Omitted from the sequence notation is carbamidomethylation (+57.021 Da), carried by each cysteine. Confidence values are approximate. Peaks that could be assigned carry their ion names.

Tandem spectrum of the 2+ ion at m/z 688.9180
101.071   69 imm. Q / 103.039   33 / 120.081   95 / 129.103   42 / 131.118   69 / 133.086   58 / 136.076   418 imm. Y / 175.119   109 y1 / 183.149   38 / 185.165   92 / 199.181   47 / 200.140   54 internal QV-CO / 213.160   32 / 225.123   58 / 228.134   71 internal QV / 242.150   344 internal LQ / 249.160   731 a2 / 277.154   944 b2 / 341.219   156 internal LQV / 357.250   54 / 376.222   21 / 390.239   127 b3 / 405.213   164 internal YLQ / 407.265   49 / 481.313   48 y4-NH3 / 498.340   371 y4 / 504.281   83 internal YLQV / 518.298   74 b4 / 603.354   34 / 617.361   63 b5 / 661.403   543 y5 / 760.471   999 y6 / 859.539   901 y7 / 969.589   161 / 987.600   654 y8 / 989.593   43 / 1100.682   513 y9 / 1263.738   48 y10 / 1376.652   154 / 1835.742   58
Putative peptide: IYLQVVYPILR 0.99
Mods: none
Molecular formula: C68H109N15O15
Calculated mass: 1375.8228 Da
Error: -1.0 ppm

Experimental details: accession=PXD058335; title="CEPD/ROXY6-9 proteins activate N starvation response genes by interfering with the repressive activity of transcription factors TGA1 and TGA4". Organism: Arabidopsis thaliana. Recorded for this sample: strain: Col-0; material: root; treatment: biotin 150 µM, 1 h; extract: streptavidin pull-down of biotinylated proteins. Proteins were digested with trypsin. Instrument | Q Exactive HF. Fragment m/z values are singly charged equivalents where a charge could be assigned, and as recorded otherwise.